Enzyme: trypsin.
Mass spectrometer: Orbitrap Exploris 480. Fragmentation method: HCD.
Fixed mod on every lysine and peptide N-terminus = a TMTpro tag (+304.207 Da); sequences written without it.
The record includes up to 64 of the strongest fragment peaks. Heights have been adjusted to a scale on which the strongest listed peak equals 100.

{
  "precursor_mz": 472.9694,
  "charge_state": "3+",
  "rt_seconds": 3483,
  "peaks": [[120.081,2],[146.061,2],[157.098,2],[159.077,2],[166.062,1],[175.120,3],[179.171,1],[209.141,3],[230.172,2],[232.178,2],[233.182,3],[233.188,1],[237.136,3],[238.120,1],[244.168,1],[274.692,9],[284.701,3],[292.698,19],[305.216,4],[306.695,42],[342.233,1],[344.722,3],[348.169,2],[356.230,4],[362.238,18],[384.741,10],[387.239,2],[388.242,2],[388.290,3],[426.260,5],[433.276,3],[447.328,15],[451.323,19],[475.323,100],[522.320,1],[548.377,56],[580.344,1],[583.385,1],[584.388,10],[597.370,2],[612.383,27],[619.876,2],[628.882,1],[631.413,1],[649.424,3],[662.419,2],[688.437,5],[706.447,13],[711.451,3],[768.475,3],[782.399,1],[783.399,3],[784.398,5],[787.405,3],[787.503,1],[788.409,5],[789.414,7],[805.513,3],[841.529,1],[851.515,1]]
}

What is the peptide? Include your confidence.
GLHVGTPK, very high, 99%

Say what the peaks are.
b2 475.323, y2 548.377, b3++ 306.695, b3 612.383, y1 451.323, b1 362.238, a2 447.328, y4 706.447, a3 584.388, b5++ 384.741, y2++ 274.692, b6-H2O++ 426.260, y4-H2O 688.437, tag ion 305.216, b4++ 356.230, internal HV-CO 209.141, y5 805.513, y3 649.424, b4 711.451, b5 768.475, y4-H2O++ 344.722, internal HV 237.136, internal VG 157.098, internal GT 159.077, b6-H2O 851.515, y5-H2O 787.503, y3-H2O 631.413

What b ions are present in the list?
b1, b2, b3, b4 and b5.